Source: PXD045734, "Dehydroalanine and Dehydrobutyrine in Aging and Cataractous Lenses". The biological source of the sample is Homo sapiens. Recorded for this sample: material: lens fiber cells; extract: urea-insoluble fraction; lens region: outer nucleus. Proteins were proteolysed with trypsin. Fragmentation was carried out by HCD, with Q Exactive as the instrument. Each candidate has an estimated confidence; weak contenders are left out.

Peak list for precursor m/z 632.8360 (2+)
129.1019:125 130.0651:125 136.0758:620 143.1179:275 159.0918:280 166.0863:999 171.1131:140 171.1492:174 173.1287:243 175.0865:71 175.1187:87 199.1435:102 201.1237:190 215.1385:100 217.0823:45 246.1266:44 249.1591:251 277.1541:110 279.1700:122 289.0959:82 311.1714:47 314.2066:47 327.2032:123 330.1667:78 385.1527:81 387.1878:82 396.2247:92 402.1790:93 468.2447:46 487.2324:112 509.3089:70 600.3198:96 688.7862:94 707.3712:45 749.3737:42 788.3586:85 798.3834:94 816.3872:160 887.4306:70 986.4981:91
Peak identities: y1 166.0863 | y2 279.1700 | b2 199.1435 | b3 327.2032 | b4 487.2324 | b5 600.3198 | b7 816.3872 | b9 986.4981 | b7-H2O 798.3834 | a2 171.1492 | internal ISE 330.1667 | internal SELG 387.1878 | internal QC[+57.0215]I 402.1790
Suggested sequence: VVQC[+57.0215]ISELGIF
Certainty: 99%
Not ruled out: -
Mods: carbamidomethylation on C4
Elemental formula: C57H93N13O17S
Calculated monoisotopic mass: 1263.6533 Da
Precursor error: +3.3 ppm
Matched intensity: 40%
Backbone bonds with an ion: 7 of 10
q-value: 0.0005
Protein's organism: Homo sapiens
Order not fixed by the main ion series: S6-E7, L8-G9